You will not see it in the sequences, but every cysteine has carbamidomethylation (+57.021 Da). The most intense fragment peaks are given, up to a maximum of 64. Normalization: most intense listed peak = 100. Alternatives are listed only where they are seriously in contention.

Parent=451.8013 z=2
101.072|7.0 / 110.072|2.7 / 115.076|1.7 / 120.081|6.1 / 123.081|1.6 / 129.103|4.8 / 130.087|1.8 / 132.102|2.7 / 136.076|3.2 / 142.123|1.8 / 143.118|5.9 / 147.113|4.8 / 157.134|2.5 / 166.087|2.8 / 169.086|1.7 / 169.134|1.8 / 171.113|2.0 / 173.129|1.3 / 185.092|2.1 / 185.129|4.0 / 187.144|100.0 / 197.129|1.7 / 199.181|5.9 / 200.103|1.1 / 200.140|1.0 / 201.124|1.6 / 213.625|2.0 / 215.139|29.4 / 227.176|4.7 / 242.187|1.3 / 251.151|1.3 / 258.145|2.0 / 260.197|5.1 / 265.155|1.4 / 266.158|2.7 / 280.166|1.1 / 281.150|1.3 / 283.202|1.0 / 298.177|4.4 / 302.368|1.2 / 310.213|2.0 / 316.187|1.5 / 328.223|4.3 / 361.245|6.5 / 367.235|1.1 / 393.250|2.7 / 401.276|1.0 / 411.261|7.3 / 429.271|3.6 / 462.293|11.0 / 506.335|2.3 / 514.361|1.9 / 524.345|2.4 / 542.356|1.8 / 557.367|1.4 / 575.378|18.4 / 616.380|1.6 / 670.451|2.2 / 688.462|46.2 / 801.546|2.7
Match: TLLLTTLK
Confidence in the match: 0.99
Chemical formula: C42H79N9O12
Calculated mass: 901.5848 Da
Share of listed intensity explained: 76%
Neutral mass: 901.588 Da
Fragment annotation: {"129.10": "y1-H2O", "130.09": "y1-NH3", "147.11": "y1", "187.14": "a2", "197.13": "b2-H2O", "199.18": "int. LL-CO", "215.14": "b2", "227.18": "int. LL", "242.19": "y2-H2O", "260.20": "y2", "298.18": "int. LTT-H2O", "310.21": "b3-H2O", "316.19": "int. LTT", "328.22": "b3", "361.25": "y3", "401.28": "y7++", "429.27": "int. LLTT", "462.29": "y4", "514.36": "a5", "524.35": "b5-H2O", "542.36": "b5", "557.37": "y5-H2O", "575.38": "y5", "670.45": "y6-H2O", "688.46": "y6", "801.55": "y7"}

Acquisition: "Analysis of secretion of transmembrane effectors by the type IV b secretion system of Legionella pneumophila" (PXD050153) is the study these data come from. The biological source of the sample is Legionella pneumophila. Protease: trypsin. Which instrument and fragmentation? Q Exactive and HCD.